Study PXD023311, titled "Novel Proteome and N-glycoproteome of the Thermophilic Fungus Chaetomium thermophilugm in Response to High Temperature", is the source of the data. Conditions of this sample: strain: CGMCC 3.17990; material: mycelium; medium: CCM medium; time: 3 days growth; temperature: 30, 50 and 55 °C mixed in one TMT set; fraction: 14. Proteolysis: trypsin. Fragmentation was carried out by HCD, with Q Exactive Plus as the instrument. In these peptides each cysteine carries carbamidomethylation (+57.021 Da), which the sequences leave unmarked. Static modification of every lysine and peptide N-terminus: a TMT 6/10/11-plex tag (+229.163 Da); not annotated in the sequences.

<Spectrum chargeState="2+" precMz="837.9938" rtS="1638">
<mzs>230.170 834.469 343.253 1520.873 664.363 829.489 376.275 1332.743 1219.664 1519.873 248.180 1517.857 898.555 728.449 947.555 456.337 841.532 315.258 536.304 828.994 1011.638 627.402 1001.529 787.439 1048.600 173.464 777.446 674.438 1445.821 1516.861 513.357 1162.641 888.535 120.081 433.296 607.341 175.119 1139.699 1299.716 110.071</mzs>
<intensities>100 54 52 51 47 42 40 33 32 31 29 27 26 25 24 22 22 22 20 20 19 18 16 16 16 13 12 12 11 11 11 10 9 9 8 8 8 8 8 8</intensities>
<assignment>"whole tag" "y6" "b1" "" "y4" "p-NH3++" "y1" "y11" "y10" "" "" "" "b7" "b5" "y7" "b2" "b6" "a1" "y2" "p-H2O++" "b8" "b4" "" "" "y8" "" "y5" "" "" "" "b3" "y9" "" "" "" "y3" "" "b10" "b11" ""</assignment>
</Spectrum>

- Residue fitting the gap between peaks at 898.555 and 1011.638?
  Difference 113.083, in line with leucine or isoleucine (L/I) (residue mass 113.084).

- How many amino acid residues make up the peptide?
  It contains 12 residues.

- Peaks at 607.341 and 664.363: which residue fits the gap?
  A residue mass of 57.021, that of glycine (G), matches the observed gap of 57.022.

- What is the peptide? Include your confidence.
  LLGNTLGIGACK
Chance of being right: 0.90

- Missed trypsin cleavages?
  Zero missed sites.